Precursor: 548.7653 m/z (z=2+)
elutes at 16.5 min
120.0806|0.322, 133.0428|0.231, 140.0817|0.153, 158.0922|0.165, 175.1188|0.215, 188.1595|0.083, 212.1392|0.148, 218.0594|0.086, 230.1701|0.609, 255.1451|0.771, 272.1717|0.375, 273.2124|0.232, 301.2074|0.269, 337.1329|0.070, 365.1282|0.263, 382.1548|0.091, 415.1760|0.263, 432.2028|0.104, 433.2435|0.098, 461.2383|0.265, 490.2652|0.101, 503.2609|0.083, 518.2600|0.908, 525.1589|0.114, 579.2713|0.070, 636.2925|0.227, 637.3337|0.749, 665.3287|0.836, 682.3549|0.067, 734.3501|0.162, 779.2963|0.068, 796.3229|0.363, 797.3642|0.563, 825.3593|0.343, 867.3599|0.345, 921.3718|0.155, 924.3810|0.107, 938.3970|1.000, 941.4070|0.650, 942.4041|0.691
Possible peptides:
#1 (+229.16)-AC(+57.02)GFC(+57.02)PR, probability 99%
Chemical formula: C43[13C]4H74N13[15N]O12S2
Monoisotopic mass: 1095.5157 Da
Mass error: +0.4 ppm
Share of listed intensity explained: 69%
Backbone bonds with an ion: 6 of 6
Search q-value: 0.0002
Species: Rattus norvegicus
Residues the ladder does not order: none
Fragment assignments:
175.1188: y1
272.1717: y2
432.2028: y3
579.2713: y4
636.2925: y5
796.3229: y6
301.2074: b1
461.2383: b2
518.2600: b3
665.3287: b4
825.3593: b5
158.0922: y1-NH3
255.1451: y2-NH3
415.1760: y3-NH3
779.2963: y6-NH3
273.2124: a1
433.2435: a2
490.2652: a3
637.3337: a4
797.3642: a5
218.0594: int. C(+57.02)G
365.1282: int. C(+57.02)GF
525.1589: int. C(+57.02)GFC(+57.02)
120.0806: imm(F)
133.0428: imm(C(cam))
230.1701: whole tag

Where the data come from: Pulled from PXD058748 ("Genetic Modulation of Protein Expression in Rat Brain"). Sample from Rattus norvegicus. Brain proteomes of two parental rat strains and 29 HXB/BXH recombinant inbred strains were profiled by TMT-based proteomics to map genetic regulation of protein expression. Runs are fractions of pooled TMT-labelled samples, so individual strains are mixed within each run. Experimental condition: material: whole brain. The protease used was trypsin. The measurements used Orbitrap Fusion as the mass spectrometer and HCD for fragmentation.